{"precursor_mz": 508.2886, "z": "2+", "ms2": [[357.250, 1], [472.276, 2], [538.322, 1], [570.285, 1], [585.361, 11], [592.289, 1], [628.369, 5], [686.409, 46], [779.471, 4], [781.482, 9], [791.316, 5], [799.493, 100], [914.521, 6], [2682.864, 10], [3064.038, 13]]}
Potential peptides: {"TDLTLDLPK": "99%"}
Molecular formula: C45H78N10O16; Monoisotopic mass: 1014.5597 Da; Matched intensity: 81%; Cleavages seen: 6 of 8; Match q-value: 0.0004; Organism: Clostridioides difficile; Residues whose order the peaks leave open: L7-K9
Ions assigned: 357.250: y3 | 472.276: y4 | 585.361: y5 | 686.409: y6 | 799.493: y7 | 914.521: y8 | 781.482: y7-H2O

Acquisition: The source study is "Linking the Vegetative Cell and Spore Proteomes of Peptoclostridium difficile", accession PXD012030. The sample derives from Clostridioides difficile 630. Experimental condition: strain: 630; method: 15N metabolic labelling; ZIC-HILIC fractionation; nanoLC FT-ICR MS/MS. Proteins were cut into peptides with trypsin.